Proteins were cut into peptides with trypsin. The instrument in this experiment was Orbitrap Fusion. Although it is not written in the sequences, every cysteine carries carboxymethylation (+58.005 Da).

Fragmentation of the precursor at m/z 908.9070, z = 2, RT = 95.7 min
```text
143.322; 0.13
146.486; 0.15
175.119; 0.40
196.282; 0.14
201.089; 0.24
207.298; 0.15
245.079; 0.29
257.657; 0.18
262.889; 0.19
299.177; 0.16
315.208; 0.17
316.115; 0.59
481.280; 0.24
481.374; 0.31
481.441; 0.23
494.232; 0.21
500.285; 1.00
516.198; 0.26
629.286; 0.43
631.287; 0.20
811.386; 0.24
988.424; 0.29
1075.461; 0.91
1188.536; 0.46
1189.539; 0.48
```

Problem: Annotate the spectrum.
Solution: 500.285 -> y4, 1075.461 -> y9, 316.115 -> b3, 1189.539 -> y10 iso1, 1188.536 -> y10, 629.286 -> b6, 175.119 -> y1, 245.079 -> ED internal, 988.424 -> y8, 516.198 -> b5, 201.089 -> b2, 811.386 -> b8-18

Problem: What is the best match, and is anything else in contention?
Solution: AEDEALLSEEDDPIDR
Probability correct: 0.99
Other possibilities: n/a

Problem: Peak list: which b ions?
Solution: b2, b3, b5 and b6.

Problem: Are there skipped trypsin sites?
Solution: No site was missed.

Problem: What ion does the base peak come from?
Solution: For m/z 500.285, the assignment is y4: the last 4 residues (PIDR), charge 1+.

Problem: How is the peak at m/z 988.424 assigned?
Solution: What appears at m/z 988.424 is y8, namely the last 8 residues (EEDDPIDR), charge 1+.